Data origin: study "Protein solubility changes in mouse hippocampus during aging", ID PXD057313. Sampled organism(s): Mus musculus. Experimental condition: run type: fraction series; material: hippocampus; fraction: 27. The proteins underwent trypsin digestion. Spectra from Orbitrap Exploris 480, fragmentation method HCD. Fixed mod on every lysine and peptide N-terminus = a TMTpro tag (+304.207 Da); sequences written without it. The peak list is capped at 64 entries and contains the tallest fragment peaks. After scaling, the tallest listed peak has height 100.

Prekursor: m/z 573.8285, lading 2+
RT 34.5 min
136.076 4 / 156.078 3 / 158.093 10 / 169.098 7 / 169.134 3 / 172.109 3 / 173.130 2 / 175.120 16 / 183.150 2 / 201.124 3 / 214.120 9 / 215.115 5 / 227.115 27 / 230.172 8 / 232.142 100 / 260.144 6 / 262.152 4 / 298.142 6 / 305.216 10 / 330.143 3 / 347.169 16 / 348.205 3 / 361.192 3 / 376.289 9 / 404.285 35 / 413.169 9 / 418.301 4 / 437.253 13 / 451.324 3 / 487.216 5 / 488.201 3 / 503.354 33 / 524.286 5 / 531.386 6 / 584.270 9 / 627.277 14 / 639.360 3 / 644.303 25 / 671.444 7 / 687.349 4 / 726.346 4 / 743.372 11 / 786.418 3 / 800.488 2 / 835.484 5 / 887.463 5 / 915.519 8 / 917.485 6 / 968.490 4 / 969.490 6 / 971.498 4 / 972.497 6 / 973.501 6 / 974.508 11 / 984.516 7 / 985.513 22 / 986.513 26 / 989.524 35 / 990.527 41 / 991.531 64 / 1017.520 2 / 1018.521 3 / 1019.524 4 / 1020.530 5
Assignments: 175.120 [y1+ +R]; 232.142 [y2+ +G]; 347.169 [y3+ +D]; 644.303 [y6+ +PAE]; 743.372 [y7+ +V]; 404.285 [b1+ +V]; 503.354 [b2+ +V]; 671.444 [b4+ +PA]; 800.488 [b5+ +E]; 915.519 [b6+ +D]; 158.093 [y1-NH3+]; 215.115 [y2-NH3+]; 330.143 [y3-NH3+]; 627.277 [y6-NH3+]; 726.346 [y7-NH3+]; 376.289 [a1+]; 169.098 [int. PA]; 298.142 [int. PAE]; 413.169 [int. PAED]; 305.216 [tag ion]
Peptide candidates:
1. VVPAEDGR	99%
Modifications: only the fixed ones; Formula: C43[13C]7H84N12[15N]2O16; Calculated mass: 1145.6365 Da; Species: Mus musculus; Neutral mass: 1145.642 Da